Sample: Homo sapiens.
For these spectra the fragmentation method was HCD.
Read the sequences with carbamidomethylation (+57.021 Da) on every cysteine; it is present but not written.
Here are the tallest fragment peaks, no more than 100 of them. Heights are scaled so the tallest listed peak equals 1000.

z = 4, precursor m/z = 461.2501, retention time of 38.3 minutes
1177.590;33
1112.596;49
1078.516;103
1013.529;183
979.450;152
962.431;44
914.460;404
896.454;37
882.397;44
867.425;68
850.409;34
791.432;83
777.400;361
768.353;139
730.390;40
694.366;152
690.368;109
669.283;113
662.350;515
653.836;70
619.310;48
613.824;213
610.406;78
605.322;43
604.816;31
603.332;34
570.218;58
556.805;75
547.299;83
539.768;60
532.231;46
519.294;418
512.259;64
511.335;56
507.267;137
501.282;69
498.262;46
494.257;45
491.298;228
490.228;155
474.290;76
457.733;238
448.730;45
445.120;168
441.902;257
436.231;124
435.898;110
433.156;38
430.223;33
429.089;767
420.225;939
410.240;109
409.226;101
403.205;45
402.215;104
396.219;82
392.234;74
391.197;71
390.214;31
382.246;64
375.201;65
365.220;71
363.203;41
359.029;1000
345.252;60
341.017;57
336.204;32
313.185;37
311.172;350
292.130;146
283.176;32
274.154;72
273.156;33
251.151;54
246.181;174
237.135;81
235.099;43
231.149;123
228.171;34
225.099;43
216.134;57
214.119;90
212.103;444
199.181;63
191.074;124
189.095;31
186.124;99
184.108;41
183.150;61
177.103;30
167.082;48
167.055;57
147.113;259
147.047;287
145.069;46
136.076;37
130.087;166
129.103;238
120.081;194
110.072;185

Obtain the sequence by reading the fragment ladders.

Precursor neutral mass is 1840.971 Da (m/z 461.2501, charge state 4+).

The y series goes from the C-terminus, and its starting value is water plus a proton (19.018):
y1 147.113: +128.095 = K
y2 246.181: +99.068 = V
y3 345.252: +99.071 = V
y4 474.290: +129.038 = E
y5 603.332: +129.042 = E
y6 690.368: +87.036 = S
y7 777.400: +87.032 = S
y8 914.460: +137.060 = H
y9 1013.529: +99.069 = V
y10 1112.596: +99.067 = V
From the last y ion to the whole peptide (MH+): 729.38 = an open gap

The b-ion series, read from the N-terminus, with a start of 1.007 (one proton):
b2 216.134: +215.127 = maybe K + S; order not shown
b3 273.156: +57.022 = G
b4 420.225: +147.069 = F
b5 519.294: +99.069 = V
b7 730.390: +211.096 = maybe N + P; order not shown

So far the sequence reads [215.127]GFV[211.096]VVHSSEEVVK, with masses in place of the unread parts.

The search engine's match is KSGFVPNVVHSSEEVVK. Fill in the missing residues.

The gap of 215.127 is KS, calculated 215.127.
The gap of 211.096 is PN, calculated 211.096.
The whole peptide comes to 1840.968 Da, against 1840.971 measured.

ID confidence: 99%
Matched peaks: immonium H 110.072, immonium F 120.081, y1-H2O 129.103, y1-NH3 130.087, y1 147.113, int. PN-CO 184.108, int. NV-CO 186.124, int. PN 212.103, int. NV 214.119, b2 216.134, int. HS 225.099, y2-H2O 228.171, int. VH 237.135, y2 246.181, b3 273.156, int. SGF 292.130, int. VPN 311.172, int. VVH 336.204, y3 345.252, int. SGFV 391.197, b4-H2O 402.215, int. VPNV 410.240, b4 420.225, int. SSEE 433.156, y12 3+ 441.902, y8-H2O 2+ 448.730, y8 2+ 457.733, y4 474.290, a5 491.298, y9-H2O 2+ 498.262, b5-H2O 501.282, y9 2+ 507.267, b5 519.294, int. PNVVH 547.299, y10 2+ 556.805, y5 603.332, y11-H2O 2+ 604.816, y11-H2O 2+ isotope 605.322, y11 2+ 613.824, y12-NH3 2+ 653.836, y12 2+ 662.350, y6 690.368, b7 730.390, y7 777.400, y8-H2O 896.454, y8 914.460, y9 1013.529, y10 1112.596